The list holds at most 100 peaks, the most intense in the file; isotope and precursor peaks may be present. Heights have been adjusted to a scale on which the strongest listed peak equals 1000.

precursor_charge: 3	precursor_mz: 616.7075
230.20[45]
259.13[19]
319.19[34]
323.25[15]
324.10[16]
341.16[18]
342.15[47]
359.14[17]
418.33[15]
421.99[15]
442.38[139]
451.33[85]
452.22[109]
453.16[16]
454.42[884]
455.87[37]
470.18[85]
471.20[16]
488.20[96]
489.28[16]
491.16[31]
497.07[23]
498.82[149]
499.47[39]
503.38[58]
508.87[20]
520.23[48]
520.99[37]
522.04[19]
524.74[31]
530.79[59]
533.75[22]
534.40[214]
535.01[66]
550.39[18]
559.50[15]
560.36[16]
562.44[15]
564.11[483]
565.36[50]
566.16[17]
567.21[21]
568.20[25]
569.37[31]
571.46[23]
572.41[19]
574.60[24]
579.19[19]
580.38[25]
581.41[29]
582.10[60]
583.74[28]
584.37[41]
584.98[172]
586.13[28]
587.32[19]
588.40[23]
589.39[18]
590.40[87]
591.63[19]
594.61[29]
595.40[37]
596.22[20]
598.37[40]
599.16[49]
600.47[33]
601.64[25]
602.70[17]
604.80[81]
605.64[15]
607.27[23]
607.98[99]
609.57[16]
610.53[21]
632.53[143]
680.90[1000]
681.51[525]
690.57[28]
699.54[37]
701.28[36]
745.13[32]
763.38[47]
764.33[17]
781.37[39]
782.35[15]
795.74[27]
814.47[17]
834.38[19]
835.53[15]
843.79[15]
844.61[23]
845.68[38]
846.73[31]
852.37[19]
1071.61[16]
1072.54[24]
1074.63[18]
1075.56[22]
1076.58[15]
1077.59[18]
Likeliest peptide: EETQPPVALK[+304.2071]K[+304.2071], 99%
Modified residues: a TMTpro tag on K10 and a TMTpro tag on K11 | Precursor error: -0.4 ppm | Protein: SERPINE1 mRNA-binding protein 1 (SERBP1, Q8NC51) | Protein's organism: Homo sapiens
Annotated peaks:
442.38,y2++
451.33,y1
454.42,y7+++
470.18,b4-H2O
471.20,b4-H2O isotope
488.20,b4
489.28,b4 isotope
498.82,y3++
534.40,y4++
632.53,y6++
680.90,y7++
699.54,b10++
745.13,y8++
781.37,b7
782.35,b7 isotope
795.74,y9++

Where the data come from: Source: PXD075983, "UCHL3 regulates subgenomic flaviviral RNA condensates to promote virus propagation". Sample source (organism): Homo sapiens. Conditions of this sample: strain: HEK293; material: streptavidin pulldown of cell lysate; extract: biotinylated proteins (BASU proximity labelling, streptavidin enrichment); mixed conditions: ZIKV sfRNA-BoxB or control RNA motif, Zika virus or mock infection. Proteolytic enzyme: trypsin. How were the spectra acquired? On Q Exactive HF, using CID. The fragment scans are low resolution (about ±0.5 m/z).